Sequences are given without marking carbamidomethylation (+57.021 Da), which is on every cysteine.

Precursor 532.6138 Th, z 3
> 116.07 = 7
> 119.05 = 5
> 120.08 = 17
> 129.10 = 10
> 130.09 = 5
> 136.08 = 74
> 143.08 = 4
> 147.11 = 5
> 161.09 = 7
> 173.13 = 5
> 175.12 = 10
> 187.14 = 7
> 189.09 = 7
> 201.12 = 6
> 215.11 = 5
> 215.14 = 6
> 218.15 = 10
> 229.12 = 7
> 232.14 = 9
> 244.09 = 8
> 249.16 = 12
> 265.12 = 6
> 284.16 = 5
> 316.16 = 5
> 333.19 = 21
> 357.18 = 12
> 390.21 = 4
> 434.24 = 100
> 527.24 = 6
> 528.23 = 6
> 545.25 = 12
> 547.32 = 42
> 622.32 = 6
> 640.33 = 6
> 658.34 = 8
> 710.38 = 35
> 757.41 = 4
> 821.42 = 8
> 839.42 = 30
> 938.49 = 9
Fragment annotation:
- 175.12: y1
- 232.14: y2
- 333.19: y3
- 434.24: y4
- 547.32: y5
- 710.38: y6
- 839.42: y7
- 938.49: y8
- 189.09: b2
- 545.25: b5
- 658.34: b6
- 757.41: b7
- 215.11: y2-NH3
- 821.42: y7-H2O
- 284.16: b3-H2O
- 527.24: b5-H2O
- 528.23: b5-NH3
- 640.33: b6-H2O
- 161.09: a2
- 187.14: internal TL-CO
- 201.12: internal VE-CO
- 215.14: internal TL
- 229.12: internal VE
- 244.09: internal NE
- 357.18: internal LNE
- 136.08: Y immonium
Assignment: STLNELVEYITTGR [confident, 99%]
Modified residues: none
Monoisotopic mass: 1594.8203 Da
Intensity explained: 81%
Bond coverage: 10 of 13
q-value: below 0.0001
Order taken from the database: S1-T2, L3-E5

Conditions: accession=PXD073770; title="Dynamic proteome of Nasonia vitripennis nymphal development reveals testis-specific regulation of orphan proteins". Sample from Nasonia vitripennis. Enzyme used for proteolysis: trypsin. Instrument = Q Exactive HF.